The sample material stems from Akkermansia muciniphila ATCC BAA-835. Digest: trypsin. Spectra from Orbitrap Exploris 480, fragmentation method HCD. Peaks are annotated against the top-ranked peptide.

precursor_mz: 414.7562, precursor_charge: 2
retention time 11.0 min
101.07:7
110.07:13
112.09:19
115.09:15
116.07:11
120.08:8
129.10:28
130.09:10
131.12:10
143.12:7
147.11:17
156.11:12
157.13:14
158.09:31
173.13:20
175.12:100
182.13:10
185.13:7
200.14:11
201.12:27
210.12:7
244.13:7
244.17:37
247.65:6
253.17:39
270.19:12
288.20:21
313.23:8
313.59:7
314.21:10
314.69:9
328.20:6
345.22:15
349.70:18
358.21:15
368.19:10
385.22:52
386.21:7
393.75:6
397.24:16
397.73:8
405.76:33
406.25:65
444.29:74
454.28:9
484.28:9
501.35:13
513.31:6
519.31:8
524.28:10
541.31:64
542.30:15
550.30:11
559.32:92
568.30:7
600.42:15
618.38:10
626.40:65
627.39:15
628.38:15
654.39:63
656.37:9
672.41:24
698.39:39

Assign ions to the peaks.
175.12: y1 +R | 288.20: y2 +L | 345.22: y3 +G | 444.29: y4 +V | 559.32: y5 +D | 358.21: y6^2 +R | 270.19: b2 +LR | 385.22: b3 +D | 484.28: b4 +V | 541.31: b5 +G | 654.39: b6 +L | 158.09: y1-17 | 328.20: y3-17 | 698.39: y6-17 | 349.70: y6-17^2 | 253.17: b2-17 | 368.19: b3-17 | 524.28: b5-17 | 513.31: a5 | 626.40: a6 | 406.25: precursor-17^2 | 112.09: Imm-R-17

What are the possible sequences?
LRDVGLR
Match probability: 0.99

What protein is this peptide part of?
TrkA-N domain protein (Amuc_0807, B2UQA5), residues 161 to 167.

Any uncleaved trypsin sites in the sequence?
After R2; 1 in total.

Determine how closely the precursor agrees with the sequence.
The theoretical m/z is 414.7561, which gives an error of +0.1 ppm.

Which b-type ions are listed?
b2, b3, b4, b5 and b6.